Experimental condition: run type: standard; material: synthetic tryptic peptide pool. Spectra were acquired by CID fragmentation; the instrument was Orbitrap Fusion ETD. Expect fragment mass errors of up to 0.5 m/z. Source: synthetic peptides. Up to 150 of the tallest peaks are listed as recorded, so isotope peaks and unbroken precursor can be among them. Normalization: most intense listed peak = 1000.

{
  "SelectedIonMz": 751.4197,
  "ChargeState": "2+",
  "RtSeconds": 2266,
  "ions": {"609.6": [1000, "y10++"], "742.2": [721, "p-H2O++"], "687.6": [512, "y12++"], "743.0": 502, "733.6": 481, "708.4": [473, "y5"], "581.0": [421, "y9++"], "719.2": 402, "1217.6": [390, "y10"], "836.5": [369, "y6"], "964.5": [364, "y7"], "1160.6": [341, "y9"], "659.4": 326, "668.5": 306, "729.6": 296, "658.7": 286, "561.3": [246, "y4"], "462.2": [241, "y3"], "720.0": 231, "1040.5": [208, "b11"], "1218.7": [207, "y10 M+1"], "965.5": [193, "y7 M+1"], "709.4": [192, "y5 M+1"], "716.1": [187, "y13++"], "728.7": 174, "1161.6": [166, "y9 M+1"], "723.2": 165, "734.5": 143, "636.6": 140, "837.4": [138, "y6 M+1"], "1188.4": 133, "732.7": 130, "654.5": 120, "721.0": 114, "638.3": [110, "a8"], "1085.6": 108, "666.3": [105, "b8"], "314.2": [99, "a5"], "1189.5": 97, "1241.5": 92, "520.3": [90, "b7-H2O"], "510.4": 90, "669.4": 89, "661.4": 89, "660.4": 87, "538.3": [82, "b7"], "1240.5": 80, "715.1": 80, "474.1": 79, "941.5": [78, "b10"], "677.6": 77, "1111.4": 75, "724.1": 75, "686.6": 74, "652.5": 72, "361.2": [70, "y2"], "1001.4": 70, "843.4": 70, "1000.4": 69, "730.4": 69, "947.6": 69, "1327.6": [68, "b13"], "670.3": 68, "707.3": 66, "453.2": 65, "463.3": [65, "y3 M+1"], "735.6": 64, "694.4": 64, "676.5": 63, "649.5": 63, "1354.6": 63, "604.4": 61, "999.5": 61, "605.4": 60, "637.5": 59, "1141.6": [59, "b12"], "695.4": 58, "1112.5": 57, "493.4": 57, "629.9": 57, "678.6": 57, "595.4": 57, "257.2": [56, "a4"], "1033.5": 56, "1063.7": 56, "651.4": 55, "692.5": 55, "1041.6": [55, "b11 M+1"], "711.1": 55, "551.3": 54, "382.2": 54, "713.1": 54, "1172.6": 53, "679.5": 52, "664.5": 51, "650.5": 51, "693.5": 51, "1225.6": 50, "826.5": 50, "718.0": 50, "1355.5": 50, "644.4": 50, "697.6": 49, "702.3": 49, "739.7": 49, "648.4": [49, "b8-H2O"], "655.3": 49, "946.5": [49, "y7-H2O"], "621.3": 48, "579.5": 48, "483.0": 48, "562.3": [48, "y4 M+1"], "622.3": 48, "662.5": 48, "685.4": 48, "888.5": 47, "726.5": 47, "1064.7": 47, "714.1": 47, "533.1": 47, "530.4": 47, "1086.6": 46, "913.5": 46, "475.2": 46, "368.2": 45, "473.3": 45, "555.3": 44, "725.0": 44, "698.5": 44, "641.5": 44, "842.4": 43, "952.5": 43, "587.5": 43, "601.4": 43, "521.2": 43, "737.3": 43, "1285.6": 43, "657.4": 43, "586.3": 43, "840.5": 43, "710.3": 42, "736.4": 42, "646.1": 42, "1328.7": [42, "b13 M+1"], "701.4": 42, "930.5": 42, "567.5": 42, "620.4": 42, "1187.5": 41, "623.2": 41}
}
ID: AGGVGPVQKFVTWR
Est. probability: 0.99
Close rivals: -
PTMs: none; Precursor mass error: +3.1 ppm; Matched intensity: 44%; Neutral mass: 1500.825 Da; Stretches of unproven order: G3-V4, P6-V7